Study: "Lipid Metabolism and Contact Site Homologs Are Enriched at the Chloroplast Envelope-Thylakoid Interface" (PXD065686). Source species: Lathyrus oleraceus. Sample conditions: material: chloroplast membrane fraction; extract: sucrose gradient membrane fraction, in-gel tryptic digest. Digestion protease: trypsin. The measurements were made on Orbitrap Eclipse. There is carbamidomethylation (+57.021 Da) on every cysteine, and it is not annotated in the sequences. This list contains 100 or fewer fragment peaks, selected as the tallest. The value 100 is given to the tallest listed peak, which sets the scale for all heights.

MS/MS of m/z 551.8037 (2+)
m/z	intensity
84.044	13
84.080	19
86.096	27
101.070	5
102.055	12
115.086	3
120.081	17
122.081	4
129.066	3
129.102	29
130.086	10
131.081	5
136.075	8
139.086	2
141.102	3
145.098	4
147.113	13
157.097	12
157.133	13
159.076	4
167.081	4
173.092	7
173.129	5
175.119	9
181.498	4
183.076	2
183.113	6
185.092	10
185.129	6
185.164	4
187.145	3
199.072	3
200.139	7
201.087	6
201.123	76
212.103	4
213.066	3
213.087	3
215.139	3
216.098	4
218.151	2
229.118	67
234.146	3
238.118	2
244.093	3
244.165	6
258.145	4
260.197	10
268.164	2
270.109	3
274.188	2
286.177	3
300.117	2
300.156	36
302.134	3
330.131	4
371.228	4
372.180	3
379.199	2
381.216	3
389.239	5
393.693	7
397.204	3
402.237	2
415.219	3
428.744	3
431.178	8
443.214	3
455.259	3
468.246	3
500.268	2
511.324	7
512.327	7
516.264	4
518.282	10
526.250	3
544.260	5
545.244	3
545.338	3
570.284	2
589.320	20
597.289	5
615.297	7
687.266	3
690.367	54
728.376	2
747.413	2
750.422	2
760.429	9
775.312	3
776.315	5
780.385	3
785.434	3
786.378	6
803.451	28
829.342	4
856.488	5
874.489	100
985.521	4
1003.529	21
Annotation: 147.113 = y1 | 260.197 = y2 | 389.239 = y3 | 518.282 = y4 | 589.320 = y5 | 690.367 = y6 | 803.451 = y7 | 874.489 = y8 | 1003.529 = y9 | 229.118 = b2 | 300.156 = b3 | 129.102 = y1-H2O | 130.086 = y1-NH3 | 371.228 = y3-H2O | 500.268 = y4-H2O | 785.434 = y7-H2O | 428.744 = y8-H2O^2+ | 985.521 = y9-H2O | 201.123 = a2 | 145.098 = TA-CO internal | 157.133 = AL-CO internal | 173.092 = TA internal | 183.076 = EA-H2O internal | 185.129 = AL internal | 187.145 = LT-CO internal | 201.087 = EA internal | 215.139 = LT internal | 268.164 = ALT-H2O internal | 286.177 = ALT internal | 302.134 = TAE internal | 330.131 = AEE internal | 415.219 = EALT internal | 431.178 = TAEE internal | 443.214 = AEEL internal | 84.044 = imm E-H2O | 84.080 = imm K-NH3 | 86.096 = imm L/I | 102.055 = imm E
Assignment: VEALTAEELK
Chance of being right: 99%
Elemental formula: C48H83N11O18 | Intensity explained: 70% | Protein's organism: Pisum sativum | Observed mass: 1101.593 Da | Residues the ladder does not order: none